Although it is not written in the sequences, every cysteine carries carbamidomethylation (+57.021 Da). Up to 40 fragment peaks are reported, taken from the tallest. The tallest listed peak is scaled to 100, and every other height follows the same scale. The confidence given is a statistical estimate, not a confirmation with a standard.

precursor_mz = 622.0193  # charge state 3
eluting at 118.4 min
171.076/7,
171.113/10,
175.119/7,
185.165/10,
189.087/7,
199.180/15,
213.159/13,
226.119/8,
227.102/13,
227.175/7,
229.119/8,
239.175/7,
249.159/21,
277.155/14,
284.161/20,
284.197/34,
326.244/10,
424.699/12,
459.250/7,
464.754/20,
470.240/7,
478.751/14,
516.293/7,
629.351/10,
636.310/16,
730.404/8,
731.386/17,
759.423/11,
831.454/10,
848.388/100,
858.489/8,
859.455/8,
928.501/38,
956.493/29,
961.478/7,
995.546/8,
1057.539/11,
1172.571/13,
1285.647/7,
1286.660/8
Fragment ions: 175.12 is y1 | 759.42 is y7 | 858.49 is y8 | 995.55 is y9 | 171.11 is b2
Candidates, best first: {"IGTLNSLGLHVMSPIVGR": "strong", "IVLIEPEIPQNTGNIGR selected as M+1": "very weak"}
The fragments do not clearly separate these candidates.
Modifications: none | Elemental formula: C82H142N24O23S | Precursor mass error: -2.1 ppm | Cleavages seen: 5 of 17 | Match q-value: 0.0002

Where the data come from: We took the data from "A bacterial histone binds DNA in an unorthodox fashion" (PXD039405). enzyme=trypsin. Fragmentation = HCD.